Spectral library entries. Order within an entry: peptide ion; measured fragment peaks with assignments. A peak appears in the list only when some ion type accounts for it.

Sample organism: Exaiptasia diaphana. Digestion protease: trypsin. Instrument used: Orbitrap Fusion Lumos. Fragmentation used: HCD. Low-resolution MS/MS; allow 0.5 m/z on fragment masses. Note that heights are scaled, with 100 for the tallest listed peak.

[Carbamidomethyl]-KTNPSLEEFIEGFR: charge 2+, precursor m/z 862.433
(1539.8, 16) (y13 isotope)
(1538.8, 21) (y13)
(1438.8, 22) (y12 isotope)
(1437.8, 34) (y12)
(1324.7, 57) (y11 isotope)
(1323.7, 100) (y11)
(1226.7, 17) (y10)
(1139.7, 18) (y9)
(1027.5, 14) (y8 isotope)
(1026.6, 24) (y8)
(897.5, 21) (y7)
(853.6, 20) (precursor-H2O++)
(768.5, 18) (y6)
(662.5, 19) (y11++)
(508.3, 11) (y4)
(401.3, 14) (b3)
(384.2, 15) (b3-NH3)
(383.3, 12) (b3-H2O)
(379.2, 23) (y3)
(373.3, 11) (a3)
(287.2, 14) (b2)
(186.1, 53) (b1)
(175.2, 23) (y1)
(157.1, 12) (y1-H2O)
(120.1, 28) (Imm-F)
ID confidence: 85%